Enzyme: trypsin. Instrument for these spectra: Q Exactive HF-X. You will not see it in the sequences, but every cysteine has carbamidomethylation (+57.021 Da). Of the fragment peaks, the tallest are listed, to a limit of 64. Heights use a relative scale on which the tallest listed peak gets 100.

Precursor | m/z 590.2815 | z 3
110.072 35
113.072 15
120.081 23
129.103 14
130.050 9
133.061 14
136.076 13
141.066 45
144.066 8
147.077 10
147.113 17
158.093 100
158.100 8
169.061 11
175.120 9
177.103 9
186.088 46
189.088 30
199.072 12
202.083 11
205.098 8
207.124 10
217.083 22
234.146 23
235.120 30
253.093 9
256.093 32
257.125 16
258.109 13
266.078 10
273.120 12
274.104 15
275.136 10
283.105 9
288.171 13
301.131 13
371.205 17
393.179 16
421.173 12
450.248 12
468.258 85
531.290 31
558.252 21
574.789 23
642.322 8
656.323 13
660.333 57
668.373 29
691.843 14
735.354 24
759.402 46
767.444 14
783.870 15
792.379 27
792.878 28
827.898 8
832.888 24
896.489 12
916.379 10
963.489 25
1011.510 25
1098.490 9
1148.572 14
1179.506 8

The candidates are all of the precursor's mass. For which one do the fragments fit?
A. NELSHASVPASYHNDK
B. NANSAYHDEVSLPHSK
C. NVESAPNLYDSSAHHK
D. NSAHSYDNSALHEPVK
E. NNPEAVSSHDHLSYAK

Answer: B

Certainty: confident
Peak assignments:
* 110.072 = imm. H
* 129.103 = y(1)-H2O
* 136.076 = imm. Y
* 147.113 = y(1)
* 158.093 = a(2)
* 169.061 = b(2)-NH3
* 177.103 = y(3)-H2O++
* 186.088 = b(2)
* 202.083 = NS internal
* 207.124 = PH-CO internal
* 234.146 = y(2)
* 235.120 = PH internal
* 253.093 = HD internal
* 273.120 = ANS internal
* 283.105 = b(3)-NH3
* 301.131 = YH internal
* 371.205 = y(3)
* 450.248 = y(4)-H2O
* 468.258 = y(4)
* 574.789 = y(10)++
* 656.323 = y(11)++
* 668.373 = y(6)
* 691.843 = y(12)++
* 735.354 = y(13)++
* 767.444 = y(7)
* 783.870 = y(14)-NH3++
* 792.379 = y(14)++
* 792.878 = y(14)++ iso1
* 827.898 = y(15)++
* 896.489 = y(8)
* 1011.510 = y(9)
* 1148.572 = y(10)